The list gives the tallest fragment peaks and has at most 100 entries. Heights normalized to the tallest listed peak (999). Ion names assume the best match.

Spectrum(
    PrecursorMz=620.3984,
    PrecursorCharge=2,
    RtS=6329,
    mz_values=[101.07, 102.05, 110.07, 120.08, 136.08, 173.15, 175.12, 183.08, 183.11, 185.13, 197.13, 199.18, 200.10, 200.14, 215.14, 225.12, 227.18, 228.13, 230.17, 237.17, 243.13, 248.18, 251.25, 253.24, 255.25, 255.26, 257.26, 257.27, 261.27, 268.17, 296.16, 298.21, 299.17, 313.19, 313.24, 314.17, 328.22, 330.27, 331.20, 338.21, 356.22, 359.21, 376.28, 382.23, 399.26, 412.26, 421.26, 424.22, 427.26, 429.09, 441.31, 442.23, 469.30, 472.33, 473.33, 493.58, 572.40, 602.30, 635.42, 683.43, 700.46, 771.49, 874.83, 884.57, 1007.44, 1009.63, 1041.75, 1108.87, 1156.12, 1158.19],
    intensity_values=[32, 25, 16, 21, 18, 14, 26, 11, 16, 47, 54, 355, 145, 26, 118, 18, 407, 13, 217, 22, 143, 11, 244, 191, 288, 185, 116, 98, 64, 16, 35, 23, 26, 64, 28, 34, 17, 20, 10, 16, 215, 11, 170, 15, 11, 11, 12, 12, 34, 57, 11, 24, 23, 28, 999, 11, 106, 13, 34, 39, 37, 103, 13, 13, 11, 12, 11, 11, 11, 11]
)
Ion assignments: 473.33 = y2; 227.18 = b2; 199.18 = a2; 230.17 = intact tag; 356.22 = b3; 376.28 = y1; 200.10 = int. AQ; 243.13 = int. LE; 215.14 = int. LE-CO; 572.40 = y3; 771.49 = y5; 313.19 = int. IAQ; 197.13 = int. VP; 185.13 = int. IA; 683.43 = y4-NH3; 700.46 = y4; 296.16 = int. EIA-H2O; 314.17 = int. EIA; 427.26 = int. LEIA; 101.07 = Imm-Q; 200.14 = int. QV-CO; 299.17 = int. AQV; 102.05 = Imm-E; 442.23 = int. EIAQ; 469.30 = b4; 225.12 = int. LE-H2O; 328.22 = a3; 338.21 = b3-H2O; 884.57 = y6; 228.13 = int. QV; 441.31 = a4; 412.26 = int. IAQV
Top hit: LLEIAQVPK[TMT6plex]
Estimated confidence: 99%
Calculated monoisotopic mass: 1238.7801 Da; Precursor mass error: +1.7 ppm; Explained intensity: 67%; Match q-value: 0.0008; Observed mass: 1238.782 Da; Residues whose order the peaks leave open: none

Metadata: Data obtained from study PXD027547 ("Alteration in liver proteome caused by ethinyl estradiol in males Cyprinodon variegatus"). The sample comes from Cyprinodon variegatus. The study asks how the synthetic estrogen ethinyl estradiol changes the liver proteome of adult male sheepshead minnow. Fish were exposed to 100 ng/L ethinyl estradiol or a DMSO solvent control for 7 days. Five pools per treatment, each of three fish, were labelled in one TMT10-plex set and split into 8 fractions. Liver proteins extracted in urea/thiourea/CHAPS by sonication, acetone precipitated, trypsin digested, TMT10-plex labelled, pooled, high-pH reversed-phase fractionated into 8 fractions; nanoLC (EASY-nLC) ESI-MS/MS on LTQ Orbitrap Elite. The sample: run type: fraction series; material: liver; sex: male; TMT mix: 5 ethinyl estradiol 100 ng/L pools and 5 solvent control (DMSO) pools; time: 7 days exposure. The protease used was trypsin. Instrument for these spectra: LTQ Orbitrap Elite.